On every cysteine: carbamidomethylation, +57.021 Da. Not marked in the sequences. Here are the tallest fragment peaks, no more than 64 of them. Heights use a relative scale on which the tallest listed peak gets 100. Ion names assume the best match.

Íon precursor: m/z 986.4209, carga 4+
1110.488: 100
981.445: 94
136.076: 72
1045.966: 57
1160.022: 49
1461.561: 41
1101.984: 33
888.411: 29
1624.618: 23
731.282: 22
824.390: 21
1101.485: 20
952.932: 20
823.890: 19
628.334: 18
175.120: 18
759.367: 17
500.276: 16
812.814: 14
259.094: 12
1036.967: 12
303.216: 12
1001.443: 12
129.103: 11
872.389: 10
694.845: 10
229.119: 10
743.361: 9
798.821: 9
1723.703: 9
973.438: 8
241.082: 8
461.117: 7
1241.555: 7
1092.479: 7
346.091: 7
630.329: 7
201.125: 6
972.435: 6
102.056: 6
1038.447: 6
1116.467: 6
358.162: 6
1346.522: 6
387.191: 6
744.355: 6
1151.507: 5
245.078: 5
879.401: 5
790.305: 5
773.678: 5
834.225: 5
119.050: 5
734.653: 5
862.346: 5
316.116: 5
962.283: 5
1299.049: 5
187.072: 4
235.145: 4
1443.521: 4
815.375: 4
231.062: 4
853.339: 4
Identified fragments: 175.120 y1 +R; 303.216 y2 +K; 630.329 y11++; 694.845 y12++ +E; 759.367 y13++ +E; 823.890 y14++ +E; 888.411 y15++ +E; 952.932 y16++ +E; 981.445 y17++ +G; 1045.966 y18++ +E; 1110.488 y19++ +E; 1160.022 y20++ +V; 773.678 y20+++; 1241.555 y21++ +Y; 387.191 b3 +KEE; 500.276 b4 +I; 628.334 b5 +Q; 743.361 b6 +D; 1001.443 b8 +EE; 1116.467 b9 +D; 1346.522 b11 +DD; 1461.561 b12 +D; 731.282 b12++; 1624.618 b13 +Y; 812.814 b13++; 1723.703 b14 +V; 862.346 b14++; 815.375 y14-NH3++; 879.401 y15-H2O++; 972.435 y17-H2O++; 1036.967 y18-H2O++; 1101.485 y19-H2O++; 1101.984 y19-NH3++; 1151.507 y20-NH3++; 853.339 b14-H2O++; 187.072 int. EG; 201.125 int. VE-CO; 229.119 int. VE; 231.062 int. DD; 241.082 int. EE-H2O; 245.078 int. DE; 259.094 int. EE; 316.116 int. EEG; 346.091 int. DDD; 358.162 int. VEE; 461.117 int. DDDD; 102.056 immonium E; 136.076 immonium Y; 824.390 y14++ isotope
Possible sequences:
1) KEEIQDEEDDDDYVEEGEEEEEEEEGGLRGEKR - secure, 99%
Modifications: none | Error: +8.6 ppm | Cleavages seen: 20 of 32 | Protein match: Acidic leucine-rich nuclear phosphoprotein 32 family member E (ANP32E, Q9BTT0) | Position in protein: 223-255 | Taxon: Homo sapiens | Precursor neutral mass: 3941.654 Da | Order not shown by the fragments: K1-E3, E23-E31

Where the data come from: The sample was prepared from Homo sapiens. The fragments were produced by HCD.